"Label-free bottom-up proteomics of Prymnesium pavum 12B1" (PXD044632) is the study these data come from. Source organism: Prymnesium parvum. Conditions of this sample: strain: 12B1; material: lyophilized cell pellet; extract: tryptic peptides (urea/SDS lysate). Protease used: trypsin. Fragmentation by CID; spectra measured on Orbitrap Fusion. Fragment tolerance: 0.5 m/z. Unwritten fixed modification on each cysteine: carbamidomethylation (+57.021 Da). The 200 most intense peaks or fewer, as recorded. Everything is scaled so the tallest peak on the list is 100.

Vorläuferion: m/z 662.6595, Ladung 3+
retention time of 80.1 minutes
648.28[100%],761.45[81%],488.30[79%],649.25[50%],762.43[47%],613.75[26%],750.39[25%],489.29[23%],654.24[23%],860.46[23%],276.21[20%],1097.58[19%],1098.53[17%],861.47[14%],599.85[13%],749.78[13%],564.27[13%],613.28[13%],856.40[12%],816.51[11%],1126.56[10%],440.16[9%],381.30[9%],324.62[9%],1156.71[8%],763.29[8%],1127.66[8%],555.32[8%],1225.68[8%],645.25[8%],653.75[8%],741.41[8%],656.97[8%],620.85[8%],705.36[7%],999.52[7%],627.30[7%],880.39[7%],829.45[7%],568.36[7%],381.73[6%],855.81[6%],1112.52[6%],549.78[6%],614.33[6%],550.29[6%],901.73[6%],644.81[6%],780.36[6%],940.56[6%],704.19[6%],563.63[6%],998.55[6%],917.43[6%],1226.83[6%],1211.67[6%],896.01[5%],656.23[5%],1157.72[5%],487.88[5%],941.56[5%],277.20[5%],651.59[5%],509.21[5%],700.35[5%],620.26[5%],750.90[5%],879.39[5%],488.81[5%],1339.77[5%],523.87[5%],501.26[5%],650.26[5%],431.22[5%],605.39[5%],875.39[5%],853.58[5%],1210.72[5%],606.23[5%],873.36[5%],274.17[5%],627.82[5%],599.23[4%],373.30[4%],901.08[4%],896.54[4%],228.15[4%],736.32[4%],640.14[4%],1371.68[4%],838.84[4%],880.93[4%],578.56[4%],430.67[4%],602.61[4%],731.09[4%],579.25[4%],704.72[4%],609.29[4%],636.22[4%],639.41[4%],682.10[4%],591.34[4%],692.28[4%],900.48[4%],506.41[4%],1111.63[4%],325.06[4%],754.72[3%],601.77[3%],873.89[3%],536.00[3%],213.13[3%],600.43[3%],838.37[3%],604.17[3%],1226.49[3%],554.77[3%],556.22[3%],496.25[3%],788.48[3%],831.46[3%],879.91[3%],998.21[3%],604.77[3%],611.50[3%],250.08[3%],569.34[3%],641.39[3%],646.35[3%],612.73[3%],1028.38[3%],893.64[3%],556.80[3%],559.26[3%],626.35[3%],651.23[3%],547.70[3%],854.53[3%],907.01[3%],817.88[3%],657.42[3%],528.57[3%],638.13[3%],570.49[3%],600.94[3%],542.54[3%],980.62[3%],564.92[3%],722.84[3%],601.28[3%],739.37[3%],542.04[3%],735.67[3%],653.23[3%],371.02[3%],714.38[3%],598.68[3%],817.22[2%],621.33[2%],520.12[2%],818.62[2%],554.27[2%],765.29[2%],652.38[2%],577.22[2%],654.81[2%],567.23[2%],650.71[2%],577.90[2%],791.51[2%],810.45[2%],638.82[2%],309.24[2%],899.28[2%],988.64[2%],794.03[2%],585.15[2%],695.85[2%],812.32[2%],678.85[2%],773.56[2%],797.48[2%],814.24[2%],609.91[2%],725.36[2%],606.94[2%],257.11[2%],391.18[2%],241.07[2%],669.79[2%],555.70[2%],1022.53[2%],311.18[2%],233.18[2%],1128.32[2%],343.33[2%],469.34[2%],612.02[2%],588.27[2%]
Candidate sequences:
#1 VKPDGAVADSWVLCPDTR: secure
Calculated monoisotopic mass: 1984.9677 Da
Precursor mass error: -5.5 ppm
Share of listed intensity explained: 41%
Backbone bonds with an ion: 9 of 17
Source protein: Calmodulin (AB1Y20_022751, A0AB34JJV4)
Protein's organism: Prymnesium parvum
Precursor neutral mass: 1984.957 Da
Peak identities:
mz,ion
276.21,y2
391.18,y3
488.30,y4
648.28,y5
324.62,y5 2+
761.45,y6
381.30,y6 2+
860.46,y7
440.16,b4
568.36,b6
940.56,b10
1126.56,b11
564.27,b11 2+
1225.68,b12
613.75,b12 2+
749.78,b14 2+
856.40,b16 2+
569.34,b6 isotope
649.25,y5 isotope
762.43,y6 isotope
861.47,y7 isotope
1127.66,b11 isotope
1226.49,b12 isotope